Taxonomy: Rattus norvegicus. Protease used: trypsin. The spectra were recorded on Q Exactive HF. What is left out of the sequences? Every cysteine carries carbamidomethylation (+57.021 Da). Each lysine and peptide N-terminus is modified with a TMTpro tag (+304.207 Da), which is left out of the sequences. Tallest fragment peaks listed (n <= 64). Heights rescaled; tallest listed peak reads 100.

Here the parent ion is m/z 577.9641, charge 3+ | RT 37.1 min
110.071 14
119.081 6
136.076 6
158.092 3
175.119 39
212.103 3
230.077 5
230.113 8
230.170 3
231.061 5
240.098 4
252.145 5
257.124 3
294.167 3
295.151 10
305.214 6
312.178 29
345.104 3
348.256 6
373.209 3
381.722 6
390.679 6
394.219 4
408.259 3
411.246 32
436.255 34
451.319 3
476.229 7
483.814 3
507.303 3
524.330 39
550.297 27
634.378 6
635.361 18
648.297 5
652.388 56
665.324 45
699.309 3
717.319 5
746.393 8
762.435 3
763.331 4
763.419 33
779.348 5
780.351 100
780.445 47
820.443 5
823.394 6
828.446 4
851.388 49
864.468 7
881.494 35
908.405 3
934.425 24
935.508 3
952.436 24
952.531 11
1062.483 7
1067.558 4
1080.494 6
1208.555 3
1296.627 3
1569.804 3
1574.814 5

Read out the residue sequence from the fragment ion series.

The precursor is at m/z 577.9641, its charge is 3+, and its neutral mass is 1730.870 Da.

y ions: C-terminus first, starting mass water plus a proton (19.018):
y1 175.119: +156.101 = R
y2 312.178: +137.059 = H
y3 411.246: +99.068 = V
y4 524.330: +113.084 = L/I
y5 652.388: +128.058 = Q
y6 780.445: +128.057 = Q
y7 881.494: +101.049 = T
y8 952.531: +71.037 = A
y9 1067.558: +115.027 = D
y11 1296.627: +229.069 = a gap, perhaps D + N
MH+ exceeds the last y ion by 435.25, corresponding to M with the terminal +304.21

The b-ion series, read from the N-terminus, with a start of 1.007 (one proton):
b1 436.255: +435.248 = M with the terminal +304.21
b2 550.297: +114.042 = N
b3 665.324: +115.027 = D
b4 780.351: +115.027 = D
b5 851.388: +71.037 = A
b6 952.436: +101.048 = T
b7 1080.494: +128.058 = Q
b8 1208.555: +128.061 = Q

Answer: the peptide is MNDDATQQLVHR, with calculated mass 1730.869 Da. The masses do not tell L from I, so that choice is not read from the ladders.

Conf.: 99%
Peak identities: 175.119 is y1+, 312.178 is y2+, 411.246 is y3+, 524.330 is y4+, 652.388 is y5+, 780.445 is y6+, 881.494 is y7+, 952.531 is y8+, 1067.558 is y9+, 1296.627 is y11+, 436.255 is b1+, 550.297 is b2+, 665.324 is b3+, 780.351 is b4+, 851.388 is b5+, 952.436 is b6+, 1080.494 is b7+, 1208.555 is b8+, 158.092 is y1-NH3+, 294.167 is y2-H2O+, 295.151 is y2-NH3+, 394.219 is y3-NH3+, 507.303 is y4-NH3+, 635.361 is y5-NH3+, 763.419 is y6-NH3+, 864.468 is y7-NH3+, 935.508 is y8-NH3+, 648.297 is b3-NH3+, 763.331 is b4-NH3+, 934.425 is b6-H2O+, 1062.483 is b7-H2O+, 408.259 is a1+, 823.394 is a5+, 212.103 is int(TQ-H2O), 230.077 is int(ND), 230.113 is int(TQ), 231.061 is int(DD), 257.124 is int(QQ), 345.104 is int(NDD), 110.071 is H immonium, 305.214 is tag ion